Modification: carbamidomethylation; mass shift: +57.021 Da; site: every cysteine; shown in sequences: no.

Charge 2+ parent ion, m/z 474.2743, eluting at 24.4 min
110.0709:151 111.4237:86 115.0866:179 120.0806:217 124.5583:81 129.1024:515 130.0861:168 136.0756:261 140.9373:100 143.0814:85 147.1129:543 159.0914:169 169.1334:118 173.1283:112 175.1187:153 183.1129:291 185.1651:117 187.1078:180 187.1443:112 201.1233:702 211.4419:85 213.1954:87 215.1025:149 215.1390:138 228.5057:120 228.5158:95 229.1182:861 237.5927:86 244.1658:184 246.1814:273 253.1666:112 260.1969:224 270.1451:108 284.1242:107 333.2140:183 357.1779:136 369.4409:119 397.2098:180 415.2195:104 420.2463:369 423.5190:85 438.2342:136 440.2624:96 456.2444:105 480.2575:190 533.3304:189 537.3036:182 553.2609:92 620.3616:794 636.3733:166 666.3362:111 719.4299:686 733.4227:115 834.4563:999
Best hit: IDVSLSSVK
Probability: 99%
Calculated mass: 946.5335 Da; Intensity explained: 57%; Bond coverage: 8 of 8; Precursor neutral mass: 946.534 Da
Explained peaks: 147.1129 [y1], 246.1814 [y2], 333.2140 [y3], 420.2463 [y4], 533.3304 [y5], 620.3616 [y6], 719.4299 [y7], 834.4563 [y8], 229.1182 [b2], 415.2195 [b4], 129.1024 [y1-H2O], 130.0861 [y1-NH3], 397.2098 [b4-H2O], 201.1233 [a2], 187.1078 [internal-VS], 215.1025 [internal-DV]

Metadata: For digestion, trypsin was used. Note that the instrument was Q Exactive.